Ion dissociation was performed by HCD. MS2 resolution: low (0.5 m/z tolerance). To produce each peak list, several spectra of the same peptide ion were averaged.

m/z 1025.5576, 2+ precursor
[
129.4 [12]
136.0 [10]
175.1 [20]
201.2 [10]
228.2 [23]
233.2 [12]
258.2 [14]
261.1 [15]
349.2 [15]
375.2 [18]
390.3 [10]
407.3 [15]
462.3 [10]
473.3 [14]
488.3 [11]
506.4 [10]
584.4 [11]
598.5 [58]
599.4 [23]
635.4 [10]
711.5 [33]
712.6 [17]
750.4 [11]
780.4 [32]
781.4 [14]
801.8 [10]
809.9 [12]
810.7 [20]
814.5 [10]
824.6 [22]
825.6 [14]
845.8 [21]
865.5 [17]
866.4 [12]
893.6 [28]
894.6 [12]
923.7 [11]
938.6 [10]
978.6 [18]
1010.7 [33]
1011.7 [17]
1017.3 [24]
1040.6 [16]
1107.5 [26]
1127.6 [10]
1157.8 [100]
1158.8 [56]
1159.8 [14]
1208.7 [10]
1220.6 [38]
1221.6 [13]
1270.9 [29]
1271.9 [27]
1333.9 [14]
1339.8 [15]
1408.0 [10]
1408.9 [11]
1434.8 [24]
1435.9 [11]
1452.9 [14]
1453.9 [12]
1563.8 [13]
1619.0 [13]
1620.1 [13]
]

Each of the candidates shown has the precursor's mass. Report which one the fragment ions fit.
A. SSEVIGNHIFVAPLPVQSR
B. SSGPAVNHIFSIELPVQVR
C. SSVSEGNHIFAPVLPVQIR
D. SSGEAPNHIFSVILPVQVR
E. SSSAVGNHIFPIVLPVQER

D, namely SSGEAPNHIFSVILPVQVR. The number of matched b and y ions is 6 for A, 11 for B, 5 for C, 19 for D and 8 for E.

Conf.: secure, 99%
Identified fragments:
  1157.8 y10
  598.5 y5
  1158.8 y10 M+1
  711.5 y6
  1010.7 y9
  780.4 b8
  1270.9 y11
  893.6 b9
  1271.9 y11 M+1
  1434.8 b14-H2O
  599.4 y5 M+1
  824.6 y7
  845.8 y15²⁺
  175.1 b2 or y1
  712.6 y6 M+1
  1011.7 y9 M+1
  865.5 a9
  1040.6 b10
  1339.8 b13
  1452.9 b14
  825.6 y7 M+1
  781.4 b8 M+1
  1620.1 y14 M+1
  1619.0 y14
  1453.9 b14 M+1
  894.6 b9 M+1
  923.7 y8
  1408.9 y12 M+1
  1208.7 b12-H2O
  938.6 y17²⁺ or b18²⁺
  1408.0 y12
  1127.6 b11